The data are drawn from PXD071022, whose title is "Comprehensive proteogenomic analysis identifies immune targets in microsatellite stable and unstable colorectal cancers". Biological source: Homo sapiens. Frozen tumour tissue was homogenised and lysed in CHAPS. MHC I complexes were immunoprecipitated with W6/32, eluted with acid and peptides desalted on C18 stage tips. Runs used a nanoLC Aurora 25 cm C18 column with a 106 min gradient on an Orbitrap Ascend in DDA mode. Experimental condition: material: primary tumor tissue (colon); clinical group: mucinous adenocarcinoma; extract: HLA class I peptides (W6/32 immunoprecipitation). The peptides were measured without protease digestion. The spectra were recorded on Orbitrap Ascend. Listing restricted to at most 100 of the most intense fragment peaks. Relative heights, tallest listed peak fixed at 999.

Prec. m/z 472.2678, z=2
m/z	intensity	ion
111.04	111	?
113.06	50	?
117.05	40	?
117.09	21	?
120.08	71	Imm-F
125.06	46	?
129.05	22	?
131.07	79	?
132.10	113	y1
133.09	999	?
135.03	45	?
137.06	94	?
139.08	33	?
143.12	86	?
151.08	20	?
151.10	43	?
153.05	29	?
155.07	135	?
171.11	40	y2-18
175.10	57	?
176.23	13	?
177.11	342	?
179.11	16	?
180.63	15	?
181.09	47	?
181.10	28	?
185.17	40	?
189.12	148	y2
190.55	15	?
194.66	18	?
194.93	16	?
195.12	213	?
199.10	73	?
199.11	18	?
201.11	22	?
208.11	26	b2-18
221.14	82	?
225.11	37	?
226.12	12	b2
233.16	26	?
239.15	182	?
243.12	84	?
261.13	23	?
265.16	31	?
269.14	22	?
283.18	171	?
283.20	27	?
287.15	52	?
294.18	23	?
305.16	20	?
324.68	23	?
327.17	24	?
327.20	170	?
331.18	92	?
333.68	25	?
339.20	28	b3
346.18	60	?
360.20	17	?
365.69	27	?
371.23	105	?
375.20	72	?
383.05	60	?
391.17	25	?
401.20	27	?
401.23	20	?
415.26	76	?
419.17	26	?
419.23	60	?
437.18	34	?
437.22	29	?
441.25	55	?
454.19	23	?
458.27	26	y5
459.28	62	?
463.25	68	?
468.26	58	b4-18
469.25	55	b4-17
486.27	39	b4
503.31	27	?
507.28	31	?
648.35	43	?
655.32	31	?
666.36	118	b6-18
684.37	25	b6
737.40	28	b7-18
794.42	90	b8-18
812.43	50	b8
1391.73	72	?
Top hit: QPLFPTAGL [95%]
PTMs: none; Calculated mass: 942.5175 Da; Mass error: +3.8 ppm; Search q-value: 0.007; Protein match: Signal-transducing adaptor protein 2 (STAP2, Q9UGK3); Residues: 376-384; Species: Homo sapiens; Measured neutral mass: 942.521 Da